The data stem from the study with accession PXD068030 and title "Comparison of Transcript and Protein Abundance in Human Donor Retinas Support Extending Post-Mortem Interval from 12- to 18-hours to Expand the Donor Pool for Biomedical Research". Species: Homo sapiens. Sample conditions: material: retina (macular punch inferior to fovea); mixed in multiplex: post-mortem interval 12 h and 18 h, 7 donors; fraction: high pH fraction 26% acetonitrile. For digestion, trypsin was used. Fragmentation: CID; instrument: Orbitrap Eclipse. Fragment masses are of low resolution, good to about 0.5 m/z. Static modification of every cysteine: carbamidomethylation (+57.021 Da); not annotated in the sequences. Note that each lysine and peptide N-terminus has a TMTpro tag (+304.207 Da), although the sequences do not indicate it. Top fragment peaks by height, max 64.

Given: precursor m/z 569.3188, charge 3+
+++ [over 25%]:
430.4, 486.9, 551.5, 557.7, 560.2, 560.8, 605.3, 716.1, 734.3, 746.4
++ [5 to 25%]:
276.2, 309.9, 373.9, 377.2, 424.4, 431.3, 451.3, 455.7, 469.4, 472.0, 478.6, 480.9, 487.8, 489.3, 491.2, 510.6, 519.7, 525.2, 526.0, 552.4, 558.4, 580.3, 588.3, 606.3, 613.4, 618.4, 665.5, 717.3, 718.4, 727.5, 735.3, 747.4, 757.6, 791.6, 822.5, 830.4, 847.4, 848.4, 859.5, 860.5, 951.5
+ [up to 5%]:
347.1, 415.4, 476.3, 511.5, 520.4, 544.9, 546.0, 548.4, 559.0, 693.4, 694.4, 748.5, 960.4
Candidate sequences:
1. ALEQLLENNTTR: confident
Mods: only the fixed ones
Elemental formula: C66[13C]7H125N19[15N]2O25
Protein: Zinc finger FYVE domain-containing protein 1 (ZFYVE1, Q9HBF4)
Measured neutral mass: 1704.935 Da
Ion assignments:
m/z 430.4: b5++
m/z 486.9: b6++
m/z 734.3: y6
m/z 551.5: b7++
m/z 716.1: b10++
m/z 746.4: b4
m/z 605.3: y5
m/z 859.5: b5
m/z 847.4: y7
m/z 735.3: y6 M+1
m/z 424.4: y7++
m/z 373.9: b4++
m/z 665.5: b9++
m/z 747.4: b4 M+1
m/z 848.4: y7 M+1
m/z 757.6: b11-H2O++
m/z 860.5: b5 M+1
m/z 480.9: y8++
m/z 606.3: y5 M+1
m/z 276.2: y2
m/z 377.2: y3
m/z 491.2: y4
m/z 588.3: y5-NH3
m/z 489.3: b2
m/z 618.4: b3
m/z 544.9: y9++
m/z 960.4: y8